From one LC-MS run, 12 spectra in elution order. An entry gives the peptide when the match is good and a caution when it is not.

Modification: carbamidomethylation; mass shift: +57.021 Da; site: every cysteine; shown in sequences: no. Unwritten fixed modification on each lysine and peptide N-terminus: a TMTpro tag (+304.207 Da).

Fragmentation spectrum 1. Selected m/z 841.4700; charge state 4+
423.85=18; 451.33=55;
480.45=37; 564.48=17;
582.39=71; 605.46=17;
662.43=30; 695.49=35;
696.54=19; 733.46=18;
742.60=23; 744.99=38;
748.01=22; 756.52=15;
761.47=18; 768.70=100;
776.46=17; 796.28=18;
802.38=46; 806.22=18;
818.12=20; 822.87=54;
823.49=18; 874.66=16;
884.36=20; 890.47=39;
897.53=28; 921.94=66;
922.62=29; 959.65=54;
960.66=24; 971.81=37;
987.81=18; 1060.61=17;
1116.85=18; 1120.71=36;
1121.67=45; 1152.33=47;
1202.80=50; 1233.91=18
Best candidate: SVLELIPELNEKEEAYN(+0.98)SLMK
Assignment confidence: leaning
Ion assignments:
423.85=18 <b5^2+>; 451.33=55 <y1>;
480.45=37 <unassigned>; 564.48=17 <y2-18>;
582.39=71 <y2>; 605.46=17 <unassigned>;
662.43=30 <unassigned>; 695.49=35 <y3>;
696.54=19 <y3 13C>; 733.46=18 <b4>;
742.60=23 <unassigned>; 744.99=38 <unassigned>;
748.01=22 <unassigned>; 756.52=15 <unassigned>;
761.47=18 <unassigned>; 768.70=100 <unassigned>;
776.46=17 <unassigned>; 796.28=18 <unassigned>;
802.38=46 <y15^3+>; 806.22=18 <unassigned>;
818.12=20 <unassigned>; 822.87=54 <unassigned>;
823.49=18 <unassigned>; 874.66=16 <unassigned>;
884.36=20 <unassigned>; 890.47=39 <unassigned>;
897.53=28 <y5>; 921.94=66 <unassigned>;
922.62=29 <unassigned>; 959.65=54 <b6>;
960.66=24 <b6 13C>; 971.81=37 <unassigned>;
987.81=18 <b12^2+>; 1060.61=17 <y6>;
1116.85=18 <b14^2+>; 1120.71=36 <unassigned>;
1121.67=45 <unassigned>; 1152.33=47 <b15^2+>;
1202.80=50 <y15^2+>; 1233.91=18 <b16^2+>

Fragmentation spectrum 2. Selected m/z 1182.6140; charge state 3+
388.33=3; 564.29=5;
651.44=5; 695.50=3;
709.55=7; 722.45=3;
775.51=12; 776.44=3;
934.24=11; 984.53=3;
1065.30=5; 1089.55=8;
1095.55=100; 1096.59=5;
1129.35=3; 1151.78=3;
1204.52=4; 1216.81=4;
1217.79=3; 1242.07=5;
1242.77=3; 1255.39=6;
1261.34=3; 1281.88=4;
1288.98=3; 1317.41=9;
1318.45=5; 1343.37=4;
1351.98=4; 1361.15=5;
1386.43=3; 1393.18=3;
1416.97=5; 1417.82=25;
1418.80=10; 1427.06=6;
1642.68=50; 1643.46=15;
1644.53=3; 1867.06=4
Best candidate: GQLTAPACSQVPLQDYQSALEASMKPF
Assignment confidence: tentative
Ion assignments:
388.33=3 <unassigned>; 564.29=5 <unassigned>;
651.44=5 <unassigned>; 695.50=3 <y3>;
709.55=7 <unassigned>; 722.45=3 <unassigned>;
775.51=12 <b5>; 776.44=3 <b5 13C>;
934.24=11 <unassigned>; 984.53=3 <y6>;
1065.30=5 <y16^2+>; 1089.55=8 <unassigned>;
1095.55=100 <y7-18 or b25^3+>; 1096.59=5 <unassigned>;
1129.35=3 <unassigned>; 1151.78=3 <b19-18^2+>;
1204.52=4 <unassigned>; 1216.81=4 <unassigned>;
1217.79=3 <unassigned>; 1242.07=5 <unassigned>;
1242.77=3 <unassigned>; 1255.39=6 <unassigned>;
1261.34=3 <unassigned>; 1281.88=4 <b21^2+>;
1288.98=3 <unassigned>; 1317.41=9 <b22^2+>;
1318.45=5 <unassigned>; 1343.37=4 <unassigned>;
1351.98=4 <unassigned>; 1361.15=5 <unassigned>;
1386.43=3 <y22^2+>; 1393.18=3 <unassigned>;
1416.97=5 <unassigned>; 1417.82=25 <b11>;
1418.80=10 <b11 13C>; 1427.06=6 <unassigned>;
1642.68=50 <b25^2+>; 1643.46=15 <unassigned>;
1644.53=3 <unassigned>; 1867.06=4 <unassigned>

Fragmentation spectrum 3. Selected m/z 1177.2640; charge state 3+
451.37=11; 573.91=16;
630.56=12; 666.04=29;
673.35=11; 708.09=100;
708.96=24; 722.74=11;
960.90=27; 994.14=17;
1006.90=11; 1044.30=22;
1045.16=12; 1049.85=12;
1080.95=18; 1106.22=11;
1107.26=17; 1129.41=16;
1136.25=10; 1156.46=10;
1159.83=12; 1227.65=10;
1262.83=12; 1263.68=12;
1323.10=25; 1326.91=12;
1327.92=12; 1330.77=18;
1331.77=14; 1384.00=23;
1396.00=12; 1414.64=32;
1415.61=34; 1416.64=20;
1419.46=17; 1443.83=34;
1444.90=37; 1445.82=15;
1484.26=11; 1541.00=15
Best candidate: WIDTQVVLALPYDTPVPGYM(+15.99)NNTVN(+0.98)TMR
Assignment confidence: doubtful
Could also be: WIDTQVVLALPYDTPVPGYM(+15.99)NN(+0.98)TVNTMR (doubtful); WIDTQVVLALPYDTPVPGYM(+15.99)N(+0.98)NTVNTMR (doubtful); WIDTQVVLALPYDTPVPGYMNNTVN(+0.98)TM(+15.99)R (doubtful)
The doubt is over which residue is modified.
Ion assignments (top candidate):
451.37=11 <unassigned>; 573.91=16 <unassigned>;
630.56=12 <b8^2+ or y10^2+>; 666.04=29 <b9^2+>;
673.35=11 <unassigned>; 708.09=100 <y12^2+>;
708.96=24 <unassigned>; 722.74=11 <unassigned>;
960.90=27 <b14^2+>; 994.14=17 <unassigned>;
1006.90=11 <unassigned>; 1044.30=22 <y18^2+>;
1045.16=12 <unassigned>; 1049.85=12 <b16-18^2+>;
1080.95=18 <unassigned>; 1106.22=11 <unassigned>;
1107.26=17 <b17^2+>; 1129.41=16 <unassigned>;
1136.25=10 <y20^2+>; 1156.46=10 <unassigned>;
1159.83=12 <unassigned>; 1227.65=10 <unassigned>;
1262.83=12 <unassigned>; 1263.68=12 <unassigned>;
1323.10=25 <unassigned>; 1326.91=12 <unassigned>;
1327.92=12 <unassigned>; 1330.77=18 <b9>;
1331.77=14 <b9 13C>; 1384.00=23 <unassigned>;
1396.00=12 <b22-18^2+>; 1414.64=32 <y12>;
1415.61=34 <y12 13C>; 1416.64=20 <unassigned>;
1419.46=17 <unassigned>; 1443.83=34 <b10>;
1444.90=37 <b10 13C>; 1445.82=15 <unassigned>;
1484.26=11 <unassigned>; 1541.00=15 <b11>

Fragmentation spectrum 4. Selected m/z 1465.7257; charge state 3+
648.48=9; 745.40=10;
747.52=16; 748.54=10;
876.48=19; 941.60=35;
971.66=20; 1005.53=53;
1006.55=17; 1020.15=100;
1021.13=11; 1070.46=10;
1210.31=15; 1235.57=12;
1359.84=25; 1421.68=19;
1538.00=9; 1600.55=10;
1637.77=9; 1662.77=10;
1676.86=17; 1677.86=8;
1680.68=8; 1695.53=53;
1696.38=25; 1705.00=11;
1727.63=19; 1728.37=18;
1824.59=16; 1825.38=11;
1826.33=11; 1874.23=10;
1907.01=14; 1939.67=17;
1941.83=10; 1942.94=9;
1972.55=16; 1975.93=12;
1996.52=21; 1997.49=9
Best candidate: VLMVEEPSMNLEWLYGCPPPYHTFEEPVYMK via the M+1 peak
Assignment confidence: confident
Formula: C191[13C]14H303N39[15N]4O55S4
Monoisotopic mass: 4393.1469 Da
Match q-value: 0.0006
Protein match: Cytochrome c oxidase subunit 1 (MT-CO1, P00395)
Protein's organism: Homo sapiens
Ion assignments:
648.48=9 <b3>; 745.40=10 <y3>;
747.52=16 <b4>; 748.54=10 <b4 13C>;
876.48=19 <b5>; 941.60=35 <y5>;
971.66=20 <y13^2+>; 1005.53=53 <b6>;
1006.55=17 <b6 13C>; 1020.15=100 <y14^2+>;
1021.13=11 <unassigned>; 1070.46=10 <y6 or b15^2+>;
1210.31=15 <y17^2+>; 1235.57=12 <unassigned>;
1359.84=25 <y19^2+>; 1421.68=19 <unassigned>;
1538.00=9 <y22^2+>; 1600.55=10 <unassigned>;
1637.77=9 <y24-18^2+>; 1662.77=10 <b25^2+>;
1676.86=17 <b12>; 1677.86=8 <b12 13C>;
1680.68=8 <unassigned>; 1695.53=53 <y25^2+>;
1696.38=25 <unassigned>; 1705.00=11 <unassigned>;
1727.63=19 <b26^2+>; 1728.37=18 <unassigned>;
1824.59=16 <y27^2+>; 1825.38=11 <unassigned>;
1826.33=11 <unassigned>; 1874.23=10 <y28^2+>;
1907.01=14 <b29^2+>; 1939.67=17 <y29^2+>;
1941.83=10 <y13>; 1942.94=9 <y13 13C>;
1972.55=16 <b30^2+>; 1975.93=12 <b14>;
1996.52=21 <unassigned>; 1997.49=9 <unassigned>

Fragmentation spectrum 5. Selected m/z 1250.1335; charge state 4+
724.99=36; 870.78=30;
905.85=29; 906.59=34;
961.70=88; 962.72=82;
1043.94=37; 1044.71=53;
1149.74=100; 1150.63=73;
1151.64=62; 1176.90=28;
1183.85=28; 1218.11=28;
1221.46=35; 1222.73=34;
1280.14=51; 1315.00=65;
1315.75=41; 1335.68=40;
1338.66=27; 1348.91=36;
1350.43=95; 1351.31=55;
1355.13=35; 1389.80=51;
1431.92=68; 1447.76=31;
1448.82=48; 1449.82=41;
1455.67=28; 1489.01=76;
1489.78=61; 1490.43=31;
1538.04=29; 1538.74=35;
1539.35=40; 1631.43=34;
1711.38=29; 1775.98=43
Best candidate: QALVEFEDVLGACNAVNYAADNQIYIAGHPAFVNYSTSQK via the M+1 peak
Assignment confidence: leaning
Could also be: QALVEFEDVLGACNAVNYAADNQIYIAGHPAFVN(+0.98)YSTSQK (doubtful)
Ion assignments (top candidate):
724.99=36 <y10^2+ or b10^2+>; 870.78=30 <unassigned>;
905.85=29 <y14^2+>; 906.59=34 <unassigned>;
961.70=88 <unassigned>; 962.72=82 <unassigned>;
1043.94=37 <unassigned>; 1044.71=53 <unassigned>;
1149.74=100 <unassigned>; 1150.63=73 <unassigned>;
1151.64=62 <unassigned>; 1176.90=28 <unassigned>;
1183.85=28 <y30^3+>; 1218.11=28 <unassigned>;
1221.46=35 <unassigned>; 1222.73=34 <unassigned>;
1280.14=51 <unassigned>; 1315.00=65 <y21^2+>;
1315.75=41 <unassigned>; 1335.68=40 <unassigned>;
1338.66=27 <unassigned>; 1348.91=36 <unassigned>;
1350.43=95 <y22^2+>; 1351.31=55 <unassigned>;
1355.13=35 <unassigned>; 1389.80=51 <unassigned>;
1431.92=68 <y23^2+>; 1447.76=31 <unassigned>;
1448.82=48 <y10 or b10>; 1449.82=41 <unassigned>;
1455.67=28 <b24^2+>; 1489.01=76 <y24^2+>;
1489.78=61 <unassigned>; 1490.43=31 <unassigned>;
1538.04=29 <unassigned>; 1538.74=35 <y25^2+>;
1539.35=40 <unassigned>; 1631.43=34 <unassigned>;
1711.38=29 <unassigned>; 1775.98=43 <unassigned>

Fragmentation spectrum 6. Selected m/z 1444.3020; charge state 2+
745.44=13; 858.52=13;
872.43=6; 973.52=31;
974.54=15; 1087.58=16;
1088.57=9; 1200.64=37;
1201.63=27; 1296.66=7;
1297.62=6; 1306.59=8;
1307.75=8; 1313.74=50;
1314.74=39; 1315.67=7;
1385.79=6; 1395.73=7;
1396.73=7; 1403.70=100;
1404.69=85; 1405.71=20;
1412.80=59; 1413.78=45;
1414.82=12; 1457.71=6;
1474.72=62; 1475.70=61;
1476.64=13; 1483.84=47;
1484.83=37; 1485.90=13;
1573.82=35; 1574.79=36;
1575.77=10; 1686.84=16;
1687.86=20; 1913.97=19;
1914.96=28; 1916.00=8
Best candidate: INNVIDNLIVAPGTFEVQIEEVR via the M+1 peak
Assignment confidence: fairly confident
Formula: C123[13C]7H213N31[15N]2O40
Monoisotopic mass: 2885.5823 Da
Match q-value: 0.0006
Protein match: Interleukin enhancer-binding factor 2 (ILF2, Q12905)
Protein's organism: Homo sapiens
Ion assignments:
745.44=13 <b4>; 858.52=13 <b5>;
872.43=6 <y7>; 973.52=31 <b6>;
974.54=15 <b6 13C>; 1087.58=16 <b7>;
1088.57=9 <b7 13C>; 1200.64=37 <b8>;
1201.63=27 <b8 13C>; 1296.66=7 <b9-17>;
1297.62=6 <b9-17 13C>; 1306.59=8 <y11>;
1307.75=8 <y11 13C>; 1313.74=50 <b9>;
1314.74=39 <b9 13C>; 1315.67=7 <unassigned>;
1385.79=6 <y12-18>; 1395.73=7 <b10-17>;
1396.73=7 <b10-17 13C>; 1403.70=100 <y12>;
1404.69=85 <y12 13C>; 1405.71=20 <unassigned>;
1412.80=59 <b10>; 1413.78=45 <b10 13C>;
1414.82=12 <unassigned>; 1457.71=6 <y13-17>;
1474.72=62 <y13>; 1475.70=61 <y13 13C>;
1476.64=13 <unassigned>; 1483.84=47 <b11>;
1484.83=37 <b11 13C>; 1485.90=13 <unassigned>;
1573.82=35 <y14>; 1574.79=36 <y14 13C>;
1575.77=10 <unassigned>; 1686.84=16 <y15>;
1687.86=20 <y15 13C>; 1913.97=19 <y17>;
1914.96=28 <unassigned>; 1916.00=8 <unassigned>

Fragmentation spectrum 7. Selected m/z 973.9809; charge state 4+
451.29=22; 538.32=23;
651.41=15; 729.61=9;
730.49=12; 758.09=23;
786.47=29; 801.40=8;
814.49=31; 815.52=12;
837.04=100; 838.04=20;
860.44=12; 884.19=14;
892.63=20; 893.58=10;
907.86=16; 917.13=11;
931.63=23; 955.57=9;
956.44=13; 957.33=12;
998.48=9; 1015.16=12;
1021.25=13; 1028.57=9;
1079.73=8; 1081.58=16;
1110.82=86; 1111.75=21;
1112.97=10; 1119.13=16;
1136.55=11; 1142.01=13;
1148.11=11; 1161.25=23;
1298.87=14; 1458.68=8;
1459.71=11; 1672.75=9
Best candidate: AMFESQSEDELTPFDMSIQCIQSVYISK via the M+1 peak
Assignment confidence: fairly confident
Formula: C158[13C]14H269N35[15N]4O56S3
Monoisotopic mass: 3890.8914 Da
Protein match: X-ray repair cross-complementing protein 6 (XRCC6, P12956)
Protein's organism: Homo sapiens
Ion assignments:
451.29=22 <y1>; 538.32=23 <y2>;
651.41=15 <y3>; 729.61=9 <unassigned>;
730.49=12 <unassigned>; 758.09=23 <unassigned>;
786.47=29 <b11^2+>; 801.40=8 <unassigned>;
814.49=31 <y4>; 815.52=12 <y4 13C>;
837.04=100 <b12^2+>; 838.04=20 <unassigned>;
860.44=12 <unassigned>; 884.19=14 <unassigned>;
892.63=20 <unassigned>; 893.58=10 <unassigned>;
907.86=16 <unassigned>; 917.13=11 <unassigned>;
931.63=23 <unassigned>; 955.57=9 <unassigned>;
956.44=13 <unassigned>; 957.33=12 <unassigned>;
998.48=9 <b6>; 1015.16=12 <unassigned>;
1021.25=13 <unassigned>; 1028.57=9 <unassigned>;
1079.73=8 <unassigned>; 1081.58=16 <unassigned>;
1110.82=86 <y16^2+>; 1111.75=21 <unassigned>;
1112.97=10 <unassigned>; 1119.13=16 <unassigned>;
1136.55=11 <unassigned>; 1142.01=13 <unassigned>;
1148.11=11 <unassigned>; 1161.25=23 <y17^2+>;
1298.87=14 <unassigned>; 1458.68=8 <b10>;
1459.71=11 <unassigned>; 1672.75=9 <b12>

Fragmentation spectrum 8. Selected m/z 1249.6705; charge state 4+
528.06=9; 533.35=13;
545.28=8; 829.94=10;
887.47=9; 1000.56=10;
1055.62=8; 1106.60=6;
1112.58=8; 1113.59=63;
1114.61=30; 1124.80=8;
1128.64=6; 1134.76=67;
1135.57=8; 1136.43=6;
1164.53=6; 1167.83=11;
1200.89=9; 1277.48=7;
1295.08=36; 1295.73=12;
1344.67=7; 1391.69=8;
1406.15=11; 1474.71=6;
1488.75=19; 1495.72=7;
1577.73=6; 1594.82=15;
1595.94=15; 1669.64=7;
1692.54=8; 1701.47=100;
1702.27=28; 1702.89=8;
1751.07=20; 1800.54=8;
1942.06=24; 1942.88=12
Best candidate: LDPQELLPWVVPNNQGIAQEEALHLIDEMDLN(+0.98)GDKK
Assignment confidence: fairly confident
Formula: C204[13C]21H359N49[15N]6O69S
Monoisotopic mass: 4994.6521 Da
Protein match: Reticulocalbin-2 (RCN2, Q14257)
Protein's organism: Homo sapiens
Ion assignments:
528.06=9 <unassigned>; 533.35=13 <b2>;
545.28=8 <unassigned>; 829.94=10 <y9^2+>;
887.47=9 <b5>; 1000.56=10 <b6>;
1055.62=8 <y4>; 1106.60=6 <unassigned>;
1112.58=8 <unassigned>; 1113.59=63 <b7>;
1114.61=30 <b7 13C>; 1124.80=8 <unassigned>;
1128.64=6 <unassigned>; 1134.76=67 <y25^3+>;
1135.57=8 <unassigned>; 1136.43=6 <unassigned>;
1164.53=6 <unassigned>; 1167.83=11 <y26^3+>;
1200.89=9 <y27^3+>; 1277.48=7 <unassigned>;
1295.08=36 <y29^3+>; 1295.73=12 <unassigned>;
1344.67=7 <unassigned>; 1391.69=8 <unassigned>;
1406.15=11 <unassigned>; 1474.71=6 <y21^2+>;
1488.75=19 <y34^3+>; 1495.72=7 <b10>;
1577.73=6 <b11-17>; 1594.82=15 <b11>;
1595.94=15 <unassigned>; 1669.64=7 <b27^2+>;
1692.54=8 <y25-18^2+>; 1701.47=100 <y25^2+>;
1702.27=28 <unassigned>; 1702.89=8 <unassigned>;
1751.07=20 <y26^2+>; 1800.54=8 <y27^2+>;
1942.06=24 <y29^2+>; 1942.88=12 <unassigned>

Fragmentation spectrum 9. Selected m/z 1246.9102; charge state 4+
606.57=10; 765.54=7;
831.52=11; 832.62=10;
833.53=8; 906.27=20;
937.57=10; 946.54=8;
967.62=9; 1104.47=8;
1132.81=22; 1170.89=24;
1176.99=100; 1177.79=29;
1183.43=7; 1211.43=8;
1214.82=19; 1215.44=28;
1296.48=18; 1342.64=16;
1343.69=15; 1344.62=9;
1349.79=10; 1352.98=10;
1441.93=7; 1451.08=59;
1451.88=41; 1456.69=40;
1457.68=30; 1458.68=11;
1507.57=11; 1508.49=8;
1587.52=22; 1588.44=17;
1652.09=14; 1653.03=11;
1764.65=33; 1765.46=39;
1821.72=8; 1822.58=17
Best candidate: LALYTACGGMNPQECLPVILDVGTENEELLKDPLYIGLR via the M+1 peak
Assignment confidence: leaning
Could also be: LALYTACGGMN(+0.98)PQECLPVILDVGTENEELLKDPLYIGLR (doubtful)
The extra dalton could be deamidation or an isotope peak.
Ion assignments (top candidate):
606.57=10 <b9^2+>; 765.54=7 <b4>;
831.52=11 <y7>; 832.62=10 <unassigned>;
833.53=8 <unassigned>; 906.27=20 <unassigned>;
937.57=10 <b6>; 946.54=8 <y8>;
967.62=9 <y23^3+>; 1104.47=8 <y16^2+>;
1132.81=22 <y17^2+>; 1170.89=24 <unassigned>;
1176.99=100 <y28^3+>; 1177.79=29 <unassigned>;
1183.43=7 <a9>; 1211.43=8 <b9>;
1214.82=19 <y29^3+>; 1215.44=28 <unassigned>;
1296.48=18 <y20^2+ or y32^3+>; 1342.64=16 <b10>;
1343.69=15 <b10 13C>; 1344.62=9 <unassigned>;
1349.79=10 <y33^3+>; 1352.98=10 <y21^2+>;
1441.93=7 <y23-18^2+>; 1451.08=59 <y23^2+>;
1451.88=41 <unassigned>; 1456.69=40 <b11>;
1457.68=30 <b11 13C>; 1458.68=11 <unassigned>;
1507.57=11 <y24^2+>; 1508.49=8 <unassigned>;
1587.52=22 <y25^2+>; 1588.44=17 <unassigned>;
1652.09=14 <y26^2+>; 1653.03=11 <unassigned>;
1764.65=33 <y28^2+>; 1765.46=39 <unassigned>;
1821.72=8 <y29^2+>; 1822.58=17 <unassigned>

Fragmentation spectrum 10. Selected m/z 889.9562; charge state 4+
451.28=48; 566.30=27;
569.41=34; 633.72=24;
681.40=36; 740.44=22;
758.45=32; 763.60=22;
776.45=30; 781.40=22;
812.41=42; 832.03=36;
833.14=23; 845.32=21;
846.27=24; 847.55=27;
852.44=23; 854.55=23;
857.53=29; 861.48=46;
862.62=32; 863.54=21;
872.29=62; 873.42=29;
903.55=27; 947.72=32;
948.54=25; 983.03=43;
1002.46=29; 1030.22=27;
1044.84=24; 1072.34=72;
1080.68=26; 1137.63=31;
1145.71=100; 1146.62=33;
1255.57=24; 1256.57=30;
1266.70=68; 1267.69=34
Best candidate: LLSYINEEPLDAN(+0.98)GYFNLGMLAMDDK via the M+1 peak
Assignment confidence: tentative
Could also be: LLSYINEEPLDANGYFN(+0.98)LGMLAMDDK via the M+1 peak (doubtful); LLSYINEEPLDANGYFNLGMLAMDDK via the M+2 peak (doubtful)
The extra dalton could be deamidation or an isotope peak.
Protein match: Protein O-mannosyl-transferase TMTC3 (TMTC3, Q6ZXV5)
Protein's organism: Homo sapiens
Ion assignments (top candidate):
451.28=48 <y1>; 566.30=27 <y2>;
569.41=34 <unassigned>; 633.72=24 <unassigned>;
681.40=36 <y3>; 740.44=22 <unassigned>;
758.45=32 <unassigned>; 763.60=22 <unassigned>;
776.45=30 <unassigned>; 781.40=22 <b4>;
812.41=42 <y4>; 832.03=36 <unassigned>;
833.14=23 <unassigned>; 845.32=21 <unassigned>;
846.27=24 <unassigned>; 847.55=27 <unassigned>;
852.44=23 <unassigned>; 854.55=23 <unassigned>;
857.53=29 <unassigned>; 861.48=46 <y12^2+>;
862.62=32 <unassigned>; 863.54=21 <unassigned>;
872.29=62 <unassigned>; 873.42=29 <unassigned>;
903.55=27 <unassigned>; 947.72=32 <y14^2+>;
948.54=25 <unassigned>; 983.03=43 <y15^2+>;
1002.46=29 <unassigned>; 1030.22=27 <unassigned>;
1044.84=24 <unassigned>; 1072.34=72 <unassigned>;
1080.68=26 <unassigned>; 1137.63=31 <b7>;
1145.71=100 <y18^2+>; 1146.62=33 <unassigned>;
1255.57=24 <unassigned>; 1256.57=30 <unassigned>;
1266.70=68 <b8>; 1267.69=34 <b8 13C>

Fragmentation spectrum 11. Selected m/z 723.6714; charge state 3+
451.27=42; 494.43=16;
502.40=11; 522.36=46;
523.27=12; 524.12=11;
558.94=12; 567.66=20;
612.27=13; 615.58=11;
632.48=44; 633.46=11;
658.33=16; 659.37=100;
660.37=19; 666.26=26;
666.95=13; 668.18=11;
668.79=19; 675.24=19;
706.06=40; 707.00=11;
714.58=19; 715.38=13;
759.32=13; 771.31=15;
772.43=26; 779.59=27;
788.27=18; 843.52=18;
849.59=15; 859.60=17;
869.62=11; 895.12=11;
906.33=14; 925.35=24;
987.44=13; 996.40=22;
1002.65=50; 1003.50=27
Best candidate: YFVSEGFEFFCAQSF
Assignment confidence: fairly confident
Formula: C98[13C]7H138N18[15N]2O28S
Monoisotopic mass: 2167.9886 Da
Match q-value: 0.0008
Protein match: Aspartate aminotransferase, cytoplasmic (GOT1, P17174)
Protein's organism: Homo sapiens
Ion assignments:
451.27=42 <unassigned>; 494.43=16 <unassigned>;
502.40=11 <unassigned>; 522.36=46 <unassigned>;
523.27=12 <unassigned>; 524.12=11 <unassigned>;
558.94=12 <b7-18^2+>; 567.66=20 <unassigned>;
612.27=13 <y5>; 615.58=11 <unassigned>;
632.48=44 <b8^2+>; 633.46=11 <unassigned>;
658.33=16 <unassigned>; 659.37=100 <unassigned>;
660.37=19 <unassigned>; 666.26=26 <unassigned>;
666.95=13 <unassigned>; 668.18=11 <unassigned>;
668.79=19 <unassigned>; 675.24=19 <unassigned>;
706.06=40 <b9^2+>; 707.00=11 <unassigned>;
714.58=19 <b3>; 715.38=13 <unassigned>;
759.32=13 <y6>; 771.31=15 <unassigned>;
772.43=26 <unassigned>; 779.59=27 <b10^2+>;
788.27=18 <unassigned>; 843.52=18 <unassigned>;
849.59=15 <unassigned>; 859.60=17 <b11^2+>;
869.62=11 <unassigned>; 895.12=11 <b12^2+>;
906.33=14 <y7>; 925.35=24 <unassigned>;
987.44=13 <b6>; 996.40=22 <unassigned>;
1002.65=50 <b14^2+>; 1003.50=27 <unassigned>

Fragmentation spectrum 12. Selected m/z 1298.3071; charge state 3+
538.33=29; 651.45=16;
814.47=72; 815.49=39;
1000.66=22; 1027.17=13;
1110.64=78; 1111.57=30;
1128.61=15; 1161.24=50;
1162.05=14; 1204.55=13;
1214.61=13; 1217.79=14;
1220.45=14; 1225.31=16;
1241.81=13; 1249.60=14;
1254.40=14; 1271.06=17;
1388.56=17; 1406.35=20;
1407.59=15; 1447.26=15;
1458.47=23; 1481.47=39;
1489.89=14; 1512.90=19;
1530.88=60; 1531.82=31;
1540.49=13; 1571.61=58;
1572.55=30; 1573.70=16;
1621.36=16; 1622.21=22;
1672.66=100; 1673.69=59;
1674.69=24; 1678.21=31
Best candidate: AMFESQSEDELTPFDMSIQCIQSVYISK via the M+1 peak
Assignment confidence: fairly confident
Formula: C158[13C]14H269N35[15N]4O56S3
Monoisotopic mass: 3890.8914 Da
Protein match: X-ray repair cross-complementing protein 6 (XRCC6, P12956)
Protein's organism: Homo sapiens
Ion assignments:
538.33=29 <y2>; 651.45=16 <y3>;
814.47=72 <y4>; 815.49=39 <y4 13C>;
1000.66=22 <y6>; 1027.17=13 <unassigned>;
1110.64=78 <y16^2+>; 1111.57=30 <unassigned>;
1128.61=15 <y7>; 1161.24=50 <y17^2+>;
1162.05=14 <unassigned>; 1204.55=13 <unassigned>;
1214.61=13 <b8>; 1217.79=14 <y18^2+>;
1220.45=14 <unassigned>; 1225.31=16 <unassigned>;
1241.81=13 <y8>; 1249.60=14 <unassigned>;
1254.40=14 <unassigned>; 1271.06=17 <unassigned>;
1388.56=17 <unassigned>; 1406.35=20 <unassigned>;
1407.59=15 <unassigned>; 1447.26=15 <unassigned>;
1458.47=23 <b10>; 1481.47=39 <b23-18^2+>;
1489.89=14 <unassigned>; 1512.90=19 <y10-17>;
1530.88=60 <b24-18^2+>; 1531.82=31 <unassigned>;
1540.49=13 <unassigned>; 1571.61=58 <b11>;
1572.55=30 <b11 13C>; 1573.70=16 <unassigned>;
1621.36=16 <b25^2+>; 1622.21=22 <unassigned>;
1672.66=100 <b12>; 1673.69=59 <b12 13C>;
1674.69=24 <unassigned>; 1678.21=31 <b26^2+>

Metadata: The biological material was derived from Homo sapiens. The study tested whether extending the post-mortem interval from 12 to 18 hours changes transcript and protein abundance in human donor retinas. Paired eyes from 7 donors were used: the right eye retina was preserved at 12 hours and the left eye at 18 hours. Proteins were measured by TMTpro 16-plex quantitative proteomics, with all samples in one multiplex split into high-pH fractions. Sample conditions: material: retina (macular punch inferior to fovea); mixed in multiplex: post-mortem interval 12 h and 18 h, 7 donors; fraction: high pH fraction 30% acetonitrile. The digestion used trypsin. The instrument was Orbitrap Eclipse, and the fragmentation method was CID. Low-resolution MS/MS; allow 0.5 m/z on fragment masses.